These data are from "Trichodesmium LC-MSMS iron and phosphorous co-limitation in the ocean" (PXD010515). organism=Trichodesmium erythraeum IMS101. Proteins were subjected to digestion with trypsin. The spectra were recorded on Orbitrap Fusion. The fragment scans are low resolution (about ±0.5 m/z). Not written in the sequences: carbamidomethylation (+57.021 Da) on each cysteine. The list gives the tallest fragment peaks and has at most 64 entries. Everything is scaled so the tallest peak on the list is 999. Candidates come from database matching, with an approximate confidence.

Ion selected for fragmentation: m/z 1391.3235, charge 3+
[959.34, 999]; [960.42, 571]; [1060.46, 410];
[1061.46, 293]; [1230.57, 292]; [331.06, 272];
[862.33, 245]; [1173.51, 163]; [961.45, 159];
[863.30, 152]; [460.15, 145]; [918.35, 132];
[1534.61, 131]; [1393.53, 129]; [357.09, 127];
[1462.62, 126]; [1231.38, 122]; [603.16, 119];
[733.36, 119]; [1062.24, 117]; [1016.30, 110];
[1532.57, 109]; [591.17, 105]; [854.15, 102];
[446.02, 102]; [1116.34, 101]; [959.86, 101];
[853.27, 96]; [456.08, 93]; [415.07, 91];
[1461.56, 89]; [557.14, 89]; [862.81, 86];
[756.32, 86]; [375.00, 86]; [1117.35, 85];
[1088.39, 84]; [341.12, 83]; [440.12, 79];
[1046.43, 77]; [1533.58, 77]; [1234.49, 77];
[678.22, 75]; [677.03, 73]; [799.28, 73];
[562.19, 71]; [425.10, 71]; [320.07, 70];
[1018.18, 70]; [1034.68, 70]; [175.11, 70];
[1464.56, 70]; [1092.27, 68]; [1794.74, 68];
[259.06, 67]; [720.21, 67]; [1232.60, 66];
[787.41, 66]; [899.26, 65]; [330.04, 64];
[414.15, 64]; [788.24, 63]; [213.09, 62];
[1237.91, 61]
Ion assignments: 175.11 [y1], 331.06 [y3], 460.15 [y4], 591.17 [y5], 862.33 [y8], 959.34 [y9], 1060.46 [y10], 1173.51 [y11], 1230.57 [y12], 1461.56 [y14], 1532.57 [y15], 320.07 [b3], 562.19 [b5], 677.03 [b6], 1116.34 [b10], 1393.53 [b12], 1464.56 [b13], 918.35 [b16^2], 787.41 [y7-H2O], 415.07 [b4-H2O], 1237.91 [b23-H2O^2], 1462.62 [b27-H2O^2], 1088.39 [a10], 1117.35 [b10+i], 1231.38 [y12+i], 1533.58 [y15+i]
Proposed sequence: DM(+15.99)GIEDPDKVYNAEELASGETVLFAACGITPGTLMEGVR
Match probability: 0.99
Other contenders: none
Modifications: oxidation on M2
Formula: C178H283N45O64S3
Calculated monoisotopic mass: 4170.9436 Da
Precursor error: +1.2 ppm
Explained intensity: 51%
Bonds covered: 18 of 38
Measured neutral mass: 4170.949 Da
Order not fixed by the main ion series: D1-G3, I4-E5, P7-V10, Y11-N12, E14-L16, A17-F24, A26-C27, G32-L34, G37-V38